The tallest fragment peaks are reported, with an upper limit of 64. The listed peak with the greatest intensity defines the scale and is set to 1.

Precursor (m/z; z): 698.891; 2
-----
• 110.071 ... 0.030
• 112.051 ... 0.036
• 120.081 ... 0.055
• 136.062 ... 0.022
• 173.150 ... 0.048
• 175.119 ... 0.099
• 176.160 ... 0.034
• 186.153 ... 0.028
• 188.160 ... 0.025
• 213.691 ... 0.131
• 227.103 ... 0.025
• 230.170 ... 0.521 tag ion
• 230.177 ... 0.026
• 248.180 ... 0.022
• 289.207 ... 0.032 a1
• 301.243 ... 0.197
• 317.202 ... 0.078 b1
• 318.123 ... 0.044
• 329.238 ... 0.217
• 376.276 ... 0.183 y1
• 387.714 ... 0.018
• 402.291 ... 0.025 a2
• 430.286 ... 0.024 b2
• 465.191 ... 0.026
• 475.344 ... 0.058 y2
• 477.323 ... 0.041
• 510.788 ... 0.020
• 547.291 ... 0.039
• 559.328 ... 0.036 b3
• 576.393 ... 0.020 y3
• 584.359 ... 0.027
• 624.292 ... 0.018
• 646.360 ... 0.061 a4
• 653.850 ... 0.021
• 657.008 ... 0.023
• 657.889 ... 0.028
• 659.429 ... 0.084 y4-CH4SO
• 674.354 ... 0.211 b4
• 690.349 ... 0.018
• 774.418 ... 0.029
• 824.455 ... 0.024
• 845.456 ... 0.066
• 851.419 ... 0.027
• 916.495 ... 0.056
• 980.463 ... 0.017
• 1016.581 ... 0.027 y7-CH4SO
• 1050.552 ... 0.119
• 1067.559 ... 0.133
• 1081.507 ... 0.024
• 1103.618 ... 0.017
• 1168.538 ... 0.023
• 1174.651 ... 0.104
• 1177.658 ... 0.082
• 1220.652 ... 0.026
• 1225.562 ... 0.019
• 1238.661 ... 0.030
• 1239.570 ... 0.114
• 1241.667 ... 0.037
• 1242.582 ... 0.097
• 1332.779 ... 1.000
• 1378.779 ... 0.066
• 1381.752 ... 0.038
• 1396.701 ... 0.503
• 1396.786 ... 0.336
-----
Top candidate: [+229.1629]-SIEDM[+15.9949]TVK[+229.1629] (0.90)
Modified residues: a TMT 6/10/11-plex tag on the N-terminus, oxidation on M5 and a TMT 6/10/11-plex tag on K8; Elemental formula: C54[13C]8H107N11[15N]2O20S; Share of listed intensity explained: 24%; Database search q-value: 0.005; Taxon: Homo sapiens; Observed mass: 1395.767 Da; Residues whose order the peaks leave open: none

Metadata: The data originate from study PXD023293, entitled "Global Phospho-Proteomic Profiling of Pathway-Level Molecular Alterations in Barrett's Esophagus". The sample was prepared from Homo sapiens. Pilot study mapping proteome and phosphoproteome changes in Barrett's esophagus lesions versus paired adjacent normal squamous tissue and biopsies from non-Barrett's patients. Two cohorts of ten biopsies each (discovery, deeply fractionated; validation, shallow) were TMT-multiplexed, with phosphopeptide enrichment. Proteolytic enzyme: trypsin. Mass spectrometer: Q Exactive HF-X. Fragment m/z values are singly charged equivalents where a charge could be assigned, and as recorded otherwise.